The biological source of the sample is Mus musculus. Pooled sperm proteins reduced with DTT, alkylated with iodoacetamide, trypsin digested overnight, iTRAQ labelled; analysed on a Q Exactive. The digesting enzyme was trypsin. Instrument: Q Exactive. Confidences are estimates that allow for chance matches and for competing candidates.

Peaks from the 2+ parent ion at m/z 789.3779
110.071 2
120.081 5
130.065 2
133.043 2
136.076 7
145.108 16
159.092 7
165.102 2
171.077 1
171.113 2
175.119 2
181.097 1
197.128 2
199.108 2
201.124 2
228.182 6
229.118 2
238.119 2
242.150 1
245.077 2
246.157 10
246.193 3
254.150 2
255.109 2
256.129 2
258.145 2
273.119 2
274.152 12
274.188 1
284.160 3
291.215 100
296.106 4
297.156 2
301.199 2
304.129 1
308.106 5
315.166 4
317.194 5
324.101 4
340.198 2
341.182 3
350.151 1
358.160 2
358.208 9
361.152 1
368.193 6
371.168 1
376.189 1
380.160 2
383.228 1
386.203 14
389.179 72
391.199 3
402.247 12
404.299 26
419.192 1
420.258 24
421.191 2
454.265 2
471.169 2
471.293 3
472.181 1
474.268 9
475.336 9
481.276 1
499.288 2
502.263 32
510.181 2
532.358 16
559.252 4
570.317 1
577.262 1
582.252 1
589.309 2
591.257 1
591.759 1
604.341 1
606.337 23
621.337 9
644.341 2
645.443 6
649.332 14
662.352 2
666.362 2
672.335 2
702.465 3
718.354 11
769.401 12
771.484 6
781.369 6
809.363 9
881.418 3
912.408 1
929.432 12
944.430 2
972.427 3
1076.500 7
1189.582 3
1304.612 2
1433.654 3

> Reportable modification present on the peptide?
Yes (an iTRAQ 4-plex tag on the N-terminus, carbamidomethylation on C5 and an iTRAQ 4-plex tag on K9).

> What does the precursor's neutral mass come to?
(m/z − 1.00728) × 2 = 1576.741 Da.

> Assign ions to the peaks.
y1 +K[+144.1021] 291.215 | y2 +E 420.258 | y3 +W 606.337 | y4 +Y 769.401 | y5 +C[+57.0215] 929.432 | y6 +F 1076.500 | y7 +L 1189.582 | y8 +D 1304.612 | b1 +[+144.1021]-E 274.152 | b2 +D 389.179 | b3 +L 502.263 | b4 +F 649.332 | b5 +C[+57.0215] 809.363 | b6 +Y 972.427 | y1-NH3 274.188 | y2-H2O 402.247 | y3-NH3 589.309 | y5-NH3 912.408 | b2-H2O 371.168 | a1 246.157 | a3 474.268 | a4 621.337 | a5 781.369 | a6 944.430 | int DL-CO 201.124 | int DL 229.118 | int C[+57.0215]Y-CO 296.106 | int FC[+57.0215] 308.106 | int C[+57.0215]Y 324.101 | int YW 350.151 | int DLF 376.189 | int LFC[+57.0215] 421.191 | int FC[+57.0215]Y 471.169 | int C[+57.0215]YW 510.181 | imm F 120.081 | imm C(cam) 133.043 | imm Y 136.076 | imm W 159.092 | cleaved tag 145.108

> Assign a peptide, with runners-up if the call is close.
[+144.1021]-EDLFC[+57.0215]YWEK[+144.1021], very high, 99%